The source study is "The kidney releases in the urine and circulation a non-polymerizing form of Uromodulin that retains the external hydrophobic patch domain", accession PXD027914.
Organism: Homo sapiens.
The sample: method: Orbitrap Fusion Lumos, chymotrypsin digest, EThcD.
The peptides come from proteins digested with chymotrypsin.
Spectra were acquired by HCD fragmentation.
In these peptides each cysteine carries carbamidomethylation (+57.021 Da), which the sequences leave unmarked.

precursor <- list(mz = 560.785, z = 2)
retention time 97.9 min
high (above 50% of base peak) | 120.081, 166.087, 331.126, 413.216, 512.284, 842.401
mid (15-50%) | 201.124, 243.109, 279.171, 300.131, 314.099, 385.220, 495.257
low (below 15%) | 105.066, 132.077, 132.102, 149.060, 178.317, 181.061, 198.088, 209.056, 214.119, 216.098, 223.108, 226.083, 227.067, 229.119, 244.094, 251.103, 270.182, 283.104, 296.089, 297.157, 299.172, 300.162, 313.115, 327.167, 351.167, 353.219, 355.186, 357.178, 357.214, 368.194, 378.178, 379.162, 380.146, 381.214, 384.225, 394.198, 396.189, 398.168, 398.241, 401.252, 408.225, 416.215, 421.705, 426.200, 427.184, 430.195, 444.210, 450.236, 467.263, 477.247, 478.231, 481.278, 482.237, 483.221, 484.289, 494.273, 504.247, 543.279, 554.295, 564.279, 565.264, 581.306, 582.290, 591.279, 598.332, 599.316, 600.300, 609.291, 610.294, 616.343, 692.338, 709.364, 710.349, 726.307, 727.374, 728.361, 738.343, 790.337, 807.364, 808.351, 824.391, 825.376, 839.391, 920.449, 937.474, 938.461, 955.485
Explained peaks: [(120.081, "immonium F"), (166.087, "y1"), (198.088, "SQ-H2O internal"), (201.124, "DL-CO internal"), (216.098, "SQ internal"), (226.083, "b2-NH3"), (229.119, "DL internal"), (243.109, "b2"), (244.094, "QD internal"), (270.182, "GLV internal"), (279.171, "y2"), (283.104, "b3-NH3"), (299.172, "QGL internal"), (300.131, "b3"), (313.115, "SQD-H2O internal"), (331.126, "SQD internal"), (357.178, "QDL internal"), (357.214, "GLVS internal"), (385.220, "a4"), (394.198, "y3"), (396.189, "b4-NH3"), (398.241, "QGLV internal"), (413.216, "b4"), (430.195, "VSQD internal"), (444.210, "SQDL internal"), (484.289, "a5"), (494.273, "b5-H2O"), (495.257, "b5-NH3"), (504.247, "y4-H2O"), (512.284, "b5"), (581.306, "b6-H2O"), (582.290, "b6-NH3"), (591.279, "y5-H2O"), (599.316, "b6"), (609.291, "y5"), (709.364, "b7-H2O"), (710.349, "b7-NH3"), (727.374, "b7"), (824.391, "b8-H2O"), (825.376, "b8-NH3"), (842.401, "b8"), (937.474, "b9-H2O"), (938.461, "b9-NH3"), (955.485, "b9")]
Likeliest peptide: NQGLVSQDLF
Estimated confidence: confident, 99%
Other contenders: none
Calculated mass: 1119.5560 Da; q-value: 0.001; Residues whose order the peaks leave open: N1-Q2